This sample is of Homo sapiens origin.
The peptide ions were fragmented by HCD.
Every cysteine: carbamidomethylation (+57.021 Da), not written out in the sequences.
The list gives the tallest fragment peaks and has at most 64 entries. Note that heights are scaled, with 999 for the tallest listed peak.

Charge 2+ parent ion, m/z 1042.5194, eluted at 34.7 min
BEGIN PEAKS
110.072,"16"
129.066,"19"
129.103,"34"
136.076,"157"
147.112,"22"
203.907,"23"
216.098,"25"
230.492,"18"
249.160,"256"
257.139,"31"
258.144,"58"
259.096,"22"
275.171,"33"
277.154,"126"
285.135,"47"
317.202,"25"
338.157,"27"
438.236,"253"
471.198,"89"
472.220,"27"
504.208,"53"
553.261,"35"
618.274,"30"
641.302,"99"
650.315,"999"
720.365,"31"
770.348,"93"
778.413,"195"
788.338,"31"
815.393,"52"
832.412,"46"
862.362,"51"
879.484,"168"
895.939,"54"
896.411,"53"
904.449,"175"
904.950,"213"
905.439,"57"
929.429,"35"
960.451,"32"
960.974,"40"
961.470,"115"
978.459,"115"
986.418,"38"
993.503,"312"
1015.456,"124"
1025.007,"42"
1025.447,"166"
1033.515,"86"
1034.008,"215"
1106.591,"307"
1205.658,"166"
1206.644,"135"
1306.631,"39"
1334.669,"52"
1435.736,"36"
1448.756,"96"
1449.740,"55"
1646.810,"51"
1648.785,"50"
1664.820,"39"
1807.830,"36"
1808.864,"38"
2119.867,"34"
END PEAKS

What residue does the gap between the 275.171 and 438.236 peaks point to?
The gap amounts to 163.065; the matching residue is tyrosine (Y) at residue mass 163.063.

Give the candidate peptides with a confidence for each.
YLGSSQNEVLNTKPDYQK
Estimated probability: 99%
Not ruled out: n/a

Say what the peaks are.
y1-H2O 129.103, imm(Y) 136.076, y1 147.112, SQ internal 216.098, a2 249.160, y2-NH3 258.144, y2 275.171, b2 277.154, y3 438.236, PDYQ internal 504.208, y4 553.261, y5 650.315, y6 778.413, b15-NH3 2+ 815.393, y14 2+ 832.412, b8-NH3 862.362, y16-NH3 2+ 895.939, y16 2+ 904.449, y16 2+ M+1 904.950, b16 2+ 905.439, b9-H2O 960.451, y17 2+ 960.974, b9 978.459, y8 993.503, parent-H2O 2+ 1033.515, parent-NH3 2+ 1034.008, y9 1106.591, y10 1205.658, b12 1306.631, y12 1448.756, b15 1646.810

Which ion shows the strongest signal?
m/z 650.315 is y5: the last 5 residues (PDYQK), charge 1+.

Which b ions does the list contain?
b2, b9, b12, b15 and b16.

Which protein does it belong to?
Kinetochore-associated protein DSN1 homolog (DSN1, Q9H410), residues 259 to 276.

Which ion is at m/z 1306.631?
The peak at m/z 1306.631 is assigned to b12, which represents the first 12 residues (YLGSSQNEVLNT), charge 1+.